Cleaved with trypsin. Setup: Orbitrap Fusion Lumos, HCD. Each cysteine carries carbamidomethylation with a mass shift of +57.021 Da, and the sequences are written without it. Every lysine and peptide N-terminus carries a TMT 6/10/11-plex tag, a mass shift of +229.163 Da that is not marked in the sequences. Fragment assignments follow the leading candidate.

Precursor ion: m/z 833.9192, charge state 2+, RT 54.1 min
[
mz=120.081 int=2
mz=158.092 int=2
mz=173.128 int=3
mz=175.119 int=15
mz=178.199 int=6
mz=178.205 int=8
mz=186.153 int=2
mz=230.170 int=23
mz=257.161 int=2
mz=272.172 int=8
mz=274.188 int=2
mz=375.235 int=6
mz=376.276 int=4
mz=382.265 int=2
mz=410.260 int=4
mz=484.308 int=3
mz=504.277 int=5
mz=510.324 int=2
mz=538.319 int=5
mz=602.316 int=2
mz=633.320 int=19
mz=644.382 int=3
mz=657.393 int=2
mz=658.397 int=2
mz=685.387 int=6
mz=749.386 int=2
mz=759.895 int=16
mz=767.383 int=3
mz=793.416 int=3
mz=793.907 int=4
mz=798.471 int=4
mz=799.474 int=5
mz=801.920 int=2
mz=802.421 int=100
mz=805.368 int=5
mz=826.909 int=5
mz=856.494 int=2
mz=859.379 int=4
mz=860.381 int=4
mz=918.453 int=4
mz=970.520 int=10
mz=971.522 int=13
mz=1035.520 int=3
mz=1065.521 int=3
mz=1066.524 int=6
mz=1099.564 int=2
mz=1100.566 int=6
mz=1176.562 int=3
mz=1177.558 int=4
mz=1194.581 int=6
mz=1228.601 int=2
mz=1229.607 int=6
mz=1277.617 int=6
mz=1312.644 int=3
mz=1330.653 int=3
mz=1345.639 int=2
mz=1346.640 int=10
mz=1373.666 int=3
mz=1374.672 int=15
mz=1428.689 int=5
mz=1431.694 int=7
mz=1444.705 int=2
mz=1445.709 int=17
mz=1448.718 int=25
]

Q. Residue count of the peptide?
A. It contains 12 residues.

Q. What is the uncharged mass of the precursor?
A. Mass (neutral) 1665.824 Da, computed as (m/z − 1.00728) × 2.

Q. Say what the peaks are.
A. y1 at 175.119; y2 at 274.188; y3 at 375.235; y4 at 504.277; y5 at 633.320; y7 at 805.368; y8 at 918.453; y9 at 1065.521; b3 at 602.316; b4 at 749.386; y1-NH3 at 158.092; y2-NH3 at 257.161; y10-NH3 at 1176.562; b2-CH4SO at 410.260; b3-CH4SO at 538.319; b4-CH4SO at 685.387; b5-CH4SO at 798.471; b7-CH4SO at 970.520; b8-CH4SO at 1099.564; b9-CH4SO at 1228.601; prec-CH4SO²⁺ at 801.920; Imm-F at 120.081; intact tag at 230.170; y10-NH3+i at 1177.558

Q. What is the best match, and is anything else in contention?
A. PM[+15.9949]QFLGDEETVR
Reliability: firm

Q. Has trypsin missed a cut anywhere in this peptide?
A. Missed cleavages: none.

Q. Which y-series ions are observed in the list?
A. y1, y2, y3, y4, y5, y7, y8 and y9.